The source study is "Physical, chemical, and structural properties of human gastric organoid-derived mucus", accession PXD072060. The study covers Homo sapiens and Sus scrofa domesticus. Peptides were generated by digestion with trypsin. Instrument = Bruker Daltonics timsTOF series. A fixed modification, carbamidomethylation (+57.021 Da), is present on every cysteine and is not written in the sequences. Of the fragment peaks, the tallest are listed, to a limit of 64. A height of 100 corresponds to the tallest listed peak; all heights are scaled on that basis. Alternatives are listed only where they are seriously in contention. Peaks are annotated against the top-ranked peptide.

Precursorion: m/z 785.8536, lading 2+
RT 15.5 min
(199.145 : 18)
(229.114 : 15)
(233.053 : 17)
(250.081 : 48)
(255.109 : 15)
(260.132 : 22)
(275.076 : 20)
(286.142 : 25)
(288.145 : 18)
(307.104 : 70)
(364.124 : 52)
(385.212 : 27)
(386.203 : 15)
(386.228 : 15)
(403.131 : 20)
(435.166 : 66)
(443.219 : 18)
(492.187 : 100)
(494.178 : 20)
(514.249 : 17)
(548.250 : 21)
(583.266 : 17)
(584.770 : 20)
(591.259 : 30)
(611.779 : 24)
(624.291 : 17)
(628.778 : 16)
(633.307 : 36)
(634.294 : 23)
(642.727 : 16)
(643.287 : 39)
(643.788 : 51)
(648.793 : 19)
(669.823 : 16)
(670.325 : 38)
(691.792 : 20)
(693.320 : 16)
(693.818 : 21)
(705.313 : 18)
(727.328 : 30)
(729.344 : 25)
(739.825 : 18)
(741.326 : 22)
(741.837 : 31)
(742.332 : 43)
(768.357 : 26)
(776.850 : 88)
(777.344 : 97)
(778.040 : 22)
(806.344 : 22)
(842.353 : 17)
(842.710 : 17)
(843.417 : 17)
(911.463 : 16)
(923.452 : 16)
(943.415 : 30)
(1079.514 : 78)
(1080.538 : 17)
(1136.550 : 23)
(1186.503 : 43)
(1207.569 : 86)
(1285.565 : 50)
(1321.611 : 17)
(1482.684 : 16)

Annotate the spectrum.
250.081 -> y2 +CA, 307.104 -> y3 +G, 364.124 -> y4 +G, 435.166 -> y5 +A, 492.187 -> y6 +G, 591.259 -> y7 +V, 842.353 -> y9 +HN, 943.415 -> y10 +T, 1186.503 -> y12 +EN, 1285.565 -> y13 +V, 643.287 -> y13 2+, 286.142 -> b3 +GEV, 385.212 -> b4 +V, 514.249 -> b5 +E, 729.344 -> b7 +NT, 1079.514 -> b10 +HNV, 1136.550 -> b11 +G, 1207.569 -> b12 +A, 1321.611 -> b14 +GG, 741.326 -> b15 2+ +C, 624.291 -> b13-NH3 2+, 776.850 -> prec-H2O 2+, 777.344 -> prec-NH3 2+, 199.145 -> internal-VV, 643.788 -> y13 2+ isotope

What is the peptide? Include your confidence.
#1 GEVVENTHNVGAGGCA - 99%

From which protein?
Gastrokine-2 (GKN2, Q86XP6, Homo sapiens), residues 151 to 166.

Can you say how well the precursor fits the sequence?
theoretical_mz=785.8494; error=+5.4 ppm.

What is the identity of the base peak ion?
At m/z 492.187 the ion is y6, which denotes the last 6 residues (GAGGCA), charge 1+.

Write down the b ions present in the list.
b3, b4, b5, b7, b10, b11, b12, b14 and b15.